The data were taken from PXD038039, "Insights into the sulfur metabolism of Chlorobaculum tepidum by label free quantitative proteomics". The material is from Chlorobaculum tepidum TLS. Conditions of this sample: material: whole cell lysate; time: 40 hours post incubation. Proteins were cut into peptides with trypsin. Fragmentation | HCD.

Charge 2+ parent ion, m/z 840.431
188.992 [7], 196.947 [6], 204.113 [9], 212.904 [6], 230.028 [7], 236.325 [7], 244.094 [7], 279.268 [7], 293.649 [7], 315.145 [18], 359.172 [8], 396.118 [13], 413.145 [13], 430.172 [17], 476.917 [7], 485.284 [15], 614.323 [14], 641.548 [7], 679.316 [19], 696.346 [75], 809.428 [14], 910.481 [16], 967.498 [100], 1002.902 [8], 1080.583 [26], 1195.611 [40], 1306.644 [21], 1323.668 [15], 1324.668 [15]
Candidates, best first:
* GLWQDIGTLPNFYR, confident, 99%
Modified residues: none | Molecular formula: C79H114N20O21 | Monoisotopic mass: 1678.8467 Da | Intensity explained: 75% | Backbone bonds with an ion: 7 of 13 | Protein match: Mannose-1-phosphate guanylyltransferase, putative (CT2056, Q8KAU6) | Residues: 210-223 | Organism: Chlorobaculum tepidum | Measured neutral mass: 1678.847 Da
Ions assigned: 244.094 (QD internal), 315.145 (WQ internal), 359.172 (PNF internal), 430.172 (WQD internal), 679.316 (y5-NH3), 696.346 (y5), 809.428 (y6), 910.481 (y7), 967.498 (y8), 1080.583 (y9), 1195.611 (b11), 1306.644 (y11-NH3), 1323.668 (y11), 1324.668 (b12-H2O)